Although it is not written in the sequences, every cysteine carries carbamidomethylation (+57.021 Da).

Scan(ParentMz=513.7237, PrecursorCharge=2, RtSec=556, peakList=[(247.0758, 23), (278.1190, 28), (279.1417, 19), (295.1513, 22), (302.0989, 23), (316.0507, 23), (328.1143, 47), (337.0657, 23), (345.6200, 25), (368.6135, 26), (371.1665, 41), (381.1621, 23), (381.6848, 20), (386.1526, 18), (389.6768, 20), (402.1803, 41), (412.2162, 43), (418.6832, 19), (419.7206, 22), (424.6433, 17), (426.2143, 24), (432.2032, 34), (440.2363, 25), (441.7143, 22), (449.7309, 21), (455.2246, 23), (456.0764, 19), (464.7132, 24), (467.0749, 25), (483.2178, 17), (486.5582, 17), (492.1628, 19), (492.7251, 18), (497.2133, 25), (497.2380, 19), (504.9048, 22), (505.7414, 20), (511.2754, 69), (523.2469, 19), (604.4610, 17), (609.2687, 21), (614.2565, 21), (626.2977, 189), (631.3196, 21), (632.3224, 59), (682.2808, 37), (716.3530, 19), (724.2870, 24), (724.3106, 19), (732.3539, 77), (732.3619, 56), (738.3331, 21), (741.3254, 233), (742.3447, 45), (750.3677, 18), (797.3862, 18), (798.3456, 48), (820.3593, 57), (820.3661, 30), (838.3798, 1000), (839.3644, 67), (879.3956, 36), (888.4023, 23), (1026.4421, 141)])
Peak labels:
| m/z | ion |
|---|---|
| 440.2363 | y3 |
| 511.2754 | y4 |
| 626.2977 | y5 |
| 741.3254 | y6 |
| 371.1665 | y6++ |
| 838.3798 | y7 |
| 295.1513 | y2-NH3 |
| 609.2687 | y5-NH3 |
| 820.3661 | y7-H2O |
| 1026.4421 | parent |
| 302.0989 | internal DDA |
| 328.1143 | internal PDD |
Proposed sequence: GMPDDAQHR
Confidence in the match: almost certain, 99%
Monoisotopic mass: 1025.4349 Da; Explained intensity: 56%; Backbone bonds with an ion: 5 of 8; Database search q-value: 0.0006; Organism: Caulobacter vibrioides; Precursor neutral mass: 1025.433 Da; Residues whose order the peaks leave open: G1-M2, Q7-R9

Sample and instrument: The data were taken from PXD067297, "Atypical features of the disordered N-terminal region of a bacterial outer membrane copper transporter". organism=Caulobacter vibrioides NA1000. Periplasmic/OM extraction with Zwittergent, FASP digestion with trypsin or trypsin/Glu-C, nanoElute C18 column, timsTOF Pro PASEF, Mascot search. Sample details: strain: NA1000; medium: PYE. Digestion of the proteins employed trypsin. Data were collected on timsTOF Pro.